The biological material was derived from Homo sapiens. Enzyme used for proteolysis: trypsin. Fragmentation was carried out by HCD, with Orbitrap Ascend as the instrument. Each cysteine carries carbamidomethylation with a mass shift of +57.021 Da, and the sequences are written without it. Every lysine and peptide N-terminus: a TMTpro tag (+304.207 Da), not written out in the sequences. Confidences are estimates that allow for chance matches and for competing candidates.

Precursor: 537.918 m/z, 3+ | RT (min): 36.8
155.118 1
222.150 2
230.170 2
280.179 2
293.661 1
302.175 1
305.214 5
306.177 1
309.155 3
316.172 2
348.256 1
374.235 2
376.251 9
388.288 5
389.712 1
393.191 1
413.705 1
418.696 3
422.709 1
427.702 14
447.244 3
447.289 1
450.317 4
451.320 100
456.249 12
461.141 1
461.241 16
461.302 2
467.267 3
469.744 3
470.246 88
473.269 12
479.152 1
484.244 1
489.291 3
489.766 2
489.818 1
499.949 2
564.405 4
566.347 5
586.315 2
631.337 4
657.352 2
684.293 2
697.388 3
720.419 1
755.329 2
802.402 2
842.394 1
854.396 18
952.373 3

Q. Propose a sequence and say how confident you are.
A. {"S(ph)PDACMDK": "secure, 99%"}

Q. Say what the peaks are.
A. {"intact tag": 305.214, "y1": 451.320, "y2": 566.347, "b3-H3PO4": 586.315, "b4-H3PO4": 657.352, "b3": 684.293, "y3": 697.388, "b4": 755.329}

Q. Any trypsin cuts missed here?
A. The peptide contains none.

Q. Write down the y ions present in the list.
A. y1, y2 and y3.